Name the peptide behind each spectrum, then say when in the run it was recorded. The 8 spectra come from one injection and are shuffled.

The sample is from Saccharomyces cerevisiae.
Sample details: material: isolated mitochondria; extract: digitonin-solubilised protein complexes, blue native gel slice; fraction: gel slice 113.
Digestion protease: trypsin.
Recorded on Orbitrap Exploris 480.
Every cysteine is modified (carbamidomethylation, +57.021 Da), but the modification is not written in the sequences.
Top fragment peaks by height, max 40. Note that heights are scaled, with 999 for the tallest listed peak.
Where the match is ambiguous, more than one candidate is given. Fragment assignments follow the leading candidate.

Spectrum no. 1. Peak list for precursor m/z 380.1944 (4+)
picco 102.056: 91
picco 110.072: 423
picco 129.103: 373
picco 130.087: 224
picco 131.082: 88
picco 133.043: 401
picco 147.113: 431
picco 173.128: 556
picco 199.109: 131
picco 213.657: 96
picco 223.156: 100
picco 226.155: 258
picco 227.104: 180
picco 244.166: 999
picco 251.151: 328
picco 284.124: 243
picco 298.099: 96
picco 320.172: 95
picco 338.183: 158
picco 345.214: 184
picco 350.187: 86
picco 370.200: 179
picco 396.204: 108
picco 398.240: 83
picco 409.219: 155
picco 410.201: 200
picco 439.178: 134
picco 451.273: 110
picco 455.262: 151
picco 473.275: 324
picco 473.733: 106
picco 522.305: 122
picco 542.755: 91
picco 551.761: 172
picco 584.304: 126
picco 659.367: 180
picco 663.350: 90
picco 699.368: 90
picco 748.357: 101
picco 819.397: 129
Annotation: 102.056 = Imm-E; 110.072 = Imm-H; 129.103 = y1-H2O; 130.087 = y1-NH3; 131.082 = a2; 133.043 = Imm-C(cam); 147.113 = y1; 199.109 = TP internal; 223.156 = IH-CO internal; 226.155 = y2-H2O; 227.104 = PE internal; 244.166 = y2; 251.151 = IH internal; 284.124 = PEG internal; 298.099 = HC internal; 320.172 = SIH-H2O internal; 338.183 = SIH internal; 345.214 = y3; 350.187 = y7++; 398.240 = y4-H2O; 409.219 = b4; 410.201 = b7++; 455.262 = y5-H2O; 473.275 = y5; 522.305 = b5; 542.755 = b10-H2O++; 551.761 = b10++; 584.304 = y6-H2O; 659.367 = b6; 699.368 = y7; 819.397 = b7
Proposed sequence: ASIHLHCPEGATPK
Reliability: secure, 99%
Close rivals: none
RT: 40.8 min

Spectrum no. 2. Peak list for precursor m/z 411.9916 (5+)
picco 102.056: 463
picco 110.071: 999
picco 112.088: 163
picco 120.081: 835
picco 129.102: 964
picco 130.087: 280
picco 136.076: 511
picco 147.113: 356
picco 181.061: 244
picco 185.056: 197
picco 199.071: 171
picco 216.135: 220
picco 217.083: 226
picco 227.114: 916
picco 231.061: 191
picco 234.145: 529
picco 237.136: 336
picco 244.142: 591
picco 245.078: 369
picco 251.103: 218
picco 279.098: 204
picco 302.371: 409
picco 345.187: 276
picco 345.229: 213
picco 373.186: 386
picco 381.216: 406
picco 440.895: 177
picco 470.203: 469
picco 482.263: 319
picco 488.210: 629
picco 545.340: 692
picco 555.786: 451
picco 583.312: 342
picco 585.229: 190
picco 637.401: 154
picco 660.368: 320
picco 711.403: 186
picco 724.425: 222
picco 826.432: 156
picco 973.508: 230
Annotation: 102.056 = Imm-E; 110.071 = Imm-H; 112.088 = Imm-R-NH3; 120.081 = Imm-F; 129.102 = y1-H2O; 130.087 = y1-NH3; 147.113 = y1; 216.135 = y2-H2O; 217.083 = ED-CO internal; 227.114 = b2-NH3; 231.061 = DD internal; 234.145 = y2; 237.136 = VH internal; 244.142 = b2; 245.078 = ED internal; 345.187 = a3; 373.186 = b3; 381.216 = y3; 470.203 = b4-H2O; 482.263 = y4; 488.210 = b4; 555.786 = y9++; 583.312 = y5; 585.229 = b5-H2O; 711.403 = y6; 826.432 = y7; 973.508 = y8
Proposed sequence: SREDDDEVHFDKTTFSK
Reliability: secure, 99%
Close rivals: none
RT: 54.4 min

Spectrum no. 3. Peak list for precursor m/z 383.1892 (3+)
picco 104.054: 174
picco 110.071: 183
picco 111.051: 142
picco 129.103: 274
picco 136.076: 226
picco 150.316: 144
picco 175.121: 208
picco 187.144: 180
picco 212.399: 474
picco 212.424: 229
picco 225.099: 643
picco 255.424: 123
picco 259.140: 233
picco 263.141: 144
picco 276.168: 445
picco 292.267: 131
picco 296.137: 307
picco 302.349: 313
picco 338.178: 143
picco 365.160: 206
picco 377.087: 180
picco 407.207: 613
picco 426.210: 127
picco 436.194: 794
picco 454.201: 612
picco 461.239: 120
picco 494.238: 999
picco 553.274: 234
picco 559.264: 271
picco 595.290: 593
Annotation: 104.054 = Imm-M; 110.071 = Imm-H; 175.121 = y1; 225.099 = b2; 259.140 = y2-NH3; 276.168 = y2; 296.137 = b3; 365.160 = b4-H2O; 407.207 = y3; 426.210 = a5; 436.194 = b5-H2O; 454.201 = b5; 494.238 = y4; 553.274 = b6; 595.290 = y5
Proposed sequence: SHASAVTSMTR
Reliability: secure, 99%
Close rivals: none
RT: 29.0 min

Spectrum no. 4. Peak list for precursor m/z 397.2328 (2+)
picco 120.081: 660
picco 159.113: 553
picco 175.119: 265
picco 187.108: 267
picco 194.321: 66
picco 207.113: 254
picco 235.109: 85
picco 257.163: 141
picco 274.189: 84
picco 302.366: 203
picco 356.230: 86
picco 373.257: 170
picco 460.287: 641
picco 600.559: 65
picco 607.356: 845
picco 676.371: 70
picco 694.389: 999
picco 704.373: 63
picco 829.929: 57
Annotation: 120.081 = Imm-F; 159.113 = a2; 175.119 = y1; 187.108 = b2; 207.113 = SF-CO internal; 235.109 = SF internal; 257.163 = y2-NH3; 274.189 = y2; 356.230 = y3-NH3; 373.257 = y3; 460.287 = y4; 607.356 = y5; 694.389 = y6
Proposed sequence: VSFSVVR
Reliability: secure, 99%
Close rivals: none
RT: 58.8 min

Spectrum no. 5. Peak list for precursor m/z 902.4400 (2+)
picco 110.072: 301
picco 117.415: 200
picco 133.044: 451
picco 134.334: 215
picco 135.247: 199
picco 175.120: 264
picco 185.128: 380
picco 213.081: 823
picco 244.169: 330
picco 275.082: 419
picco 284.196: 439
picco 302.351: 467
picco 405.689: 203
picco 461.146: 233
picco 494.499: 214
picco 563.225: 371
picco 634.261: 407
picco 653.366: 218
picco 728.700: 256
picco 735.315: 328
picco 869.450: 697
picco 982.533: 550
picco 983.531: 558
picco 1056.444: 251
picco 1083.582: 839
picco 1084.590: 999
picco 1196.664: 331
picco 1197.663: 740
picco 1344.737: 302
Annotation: 110.072 = Imm-H; 133.044 = Imm-C(cam); 175.120 = y1; 461.146 = b4; 869.450 = y7; 982.533 = y8; 983.531 = y8 M+1; 1083.582 = y9; 1084.590 = y9 M+1; 1196.664 = y10
Proposed sequence: DACNFLTLSEEVHLR
Reliability: secure, 99%
Close rivals: none
RT: 98.7 min

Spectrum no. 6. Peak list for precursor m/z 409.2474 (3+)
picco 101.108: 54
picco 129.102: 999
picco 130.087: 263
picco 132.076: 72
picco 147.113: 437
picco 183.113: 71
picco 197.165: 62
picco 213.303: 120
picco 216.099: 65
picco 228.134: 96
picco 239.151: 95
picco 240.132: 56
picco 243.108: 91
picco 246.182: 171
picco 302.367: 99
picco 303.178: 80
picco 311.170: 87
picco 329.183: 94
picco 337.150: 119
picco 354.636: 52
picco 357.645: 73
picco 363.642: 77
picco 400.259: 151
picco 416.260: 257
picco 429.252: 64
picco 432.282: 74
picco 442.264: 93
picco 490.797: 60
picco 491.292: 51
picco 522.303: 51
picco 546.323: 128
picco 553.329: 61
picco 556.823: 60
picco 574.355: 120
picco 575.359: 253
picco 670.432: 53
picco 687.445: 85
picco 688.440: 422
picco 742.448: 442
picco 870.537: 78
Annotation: 101.108 = Imm-K; 129.102 = y1-H2O; 130.087 = y1-NH3; 147.113 = y1; 228.134 = b2; 246.182 = y2; 311.170 = PVN internal; 432.282 = y4; 490.797 = y9-H2O++; 491.292 = y9-NH3++; 546.323 = y5; 556.823 = y10++; 742.448 = y7; 870.537 = y8
Proposed sequence: LNQKPVNSVVK
Reliability: secure, 99%
Close rivals: none
RT: 33.1 min

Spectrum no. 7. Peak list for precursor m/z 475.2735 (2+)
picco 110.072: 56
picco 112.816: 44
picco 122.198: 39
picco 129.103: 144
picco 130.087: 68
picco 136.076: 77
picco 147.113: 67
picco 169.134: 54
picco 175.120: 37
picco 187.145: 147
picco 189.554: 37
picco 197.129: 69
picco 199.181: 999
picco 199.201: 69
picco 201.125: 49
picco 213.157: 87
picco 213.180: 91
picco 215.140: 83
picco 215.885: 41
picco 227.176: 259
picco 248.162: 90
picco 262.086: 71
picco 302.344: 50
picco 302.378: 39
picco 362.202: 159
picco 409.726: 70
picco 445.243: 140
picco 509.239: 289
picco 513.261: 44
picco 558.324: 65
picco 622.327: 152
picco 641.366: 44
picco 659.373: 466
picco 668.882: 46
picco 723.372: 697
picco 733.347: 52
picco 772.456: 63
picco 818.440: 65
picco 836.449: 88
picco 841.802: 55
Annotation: 129.103 = y1-H2O; 130.087 = y1-NH3; 147.113 = y1; 187.145 = LT-CO internal; 197.129 = LT-H2O internal; 199.181 = a2; 215.140 = LT internal; 227.176 = b2; 248.162 = y2; 262.086 = M(ox)N internal; 362.202 = y3; 409.726 = y7-H2O++; 445.243 = y4-CH4SO; 509.239 = y4; 558.324 = y5-CH4SO; 622.327 = y5; 659.373 = y6-CH4SO; 723.372 = y6; 772.456 = y7-CH4SO; 818.440 = y7-H2O; 836.449 = y7
Proposed sequence: LLTIM(ox)NTK
Reliability: secure, 99%
Close rivals: none
RT: 48.9 min

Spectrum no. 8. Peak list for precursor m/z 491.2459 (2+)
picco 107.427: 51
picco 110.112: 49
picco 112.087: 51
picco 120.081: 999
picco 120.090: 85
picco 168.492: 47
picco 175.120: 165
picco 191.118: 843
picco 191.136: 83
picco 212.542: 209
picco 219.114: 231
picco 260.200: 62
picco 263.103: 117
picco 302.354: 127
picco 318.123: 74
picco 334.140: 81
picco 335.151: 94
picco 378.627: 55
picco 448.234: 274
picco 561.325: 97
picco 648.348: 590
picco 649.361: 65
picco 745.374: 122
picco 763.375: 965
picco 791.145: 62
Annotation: 112.087 = Imm-R-NH3; 120.081 = Imm-F; 175.120 = y1; 191.118 = a2; 219.114 = b2; 263.103 = FD internal; 318.123 = y2-NH3; 334.140 = b3; 335.151 = y2; 448.234 = y3; 561.325 = y4; 648.348 = y5; 745.374 = y6-H2O; 763.375 = y6
Proposed sequence: AFDSLLCR
Reliability: secure, 99%
Close rivals: none
RT: 73.9 min